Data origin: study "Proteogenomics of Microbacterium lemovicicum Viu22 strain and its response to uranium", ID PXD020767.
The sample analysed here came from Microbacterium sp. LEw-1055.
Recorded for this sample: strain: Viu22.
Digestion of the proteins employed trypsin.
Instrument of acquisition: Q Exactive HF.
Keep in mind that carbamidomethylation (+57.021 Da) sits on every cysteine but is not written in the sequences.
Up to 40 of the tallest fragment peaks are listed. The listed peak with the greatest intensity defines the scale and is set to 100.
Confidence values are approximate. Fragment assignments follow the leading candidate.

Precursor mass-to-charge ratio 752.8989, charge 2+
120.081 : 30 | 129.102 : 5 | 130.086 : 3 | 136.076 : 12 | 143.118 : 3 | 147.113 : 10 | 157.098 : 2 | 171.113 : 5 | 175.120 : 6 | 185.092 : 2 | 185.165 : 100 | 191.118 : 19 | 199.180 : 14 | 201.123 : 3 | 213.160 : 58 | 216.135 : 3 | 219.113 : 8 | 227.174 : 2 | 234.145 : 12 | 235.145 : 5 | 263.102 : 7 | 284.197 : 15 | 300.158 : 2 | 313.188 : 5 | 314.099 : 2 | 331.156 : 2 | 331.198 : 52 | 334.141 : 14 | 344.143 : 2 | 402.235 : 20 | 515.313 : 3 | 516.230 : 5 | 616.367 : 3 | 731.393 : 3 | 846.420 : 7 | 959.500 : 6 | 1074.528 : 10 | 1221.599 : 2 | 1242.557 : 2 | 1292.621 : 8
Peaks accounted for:
* 185.165 = a2
* 213.160 = b2
* 331.198 = y3
* 120.081 = immonium F
* 402.235 = y4
* 191.118 = internal-AF-CO
* 284.197 = b3
* 334.141 = internal-AFD
* 234.145 = y2
* 1074.528 = y10
* 147.113 = y1
* 219.113 = internal-AF
* 846.420 = y8
* 263.102 = internal-FD
* 959.500 = y9
* 129.102 = y1-H2O
* 171.113 = internal-VA
* 313.188 = y3-H2O
* 616.367 = y6
* 731.393 = y7
* 143.118 = internal-VA-CO
* 515.313 = y5
* 216.135 = y2-H2O
* 130.086 = y1-NH3
* 1221.599 = y11
* 344.143 = internal-DLD
* 185.092 = internal-PS
* 157.098 = internal-PS-CO
Ranked matches:
#1 LVAFDLDDTLAPSK	0.99
Mods: none
Mass error: +0.8 ppm
Explained intensity: 87%
Bonds covered: 12 of 13
Precursor neutral mass: 1503.783 Da
Order not shown by the fragments: L1-V2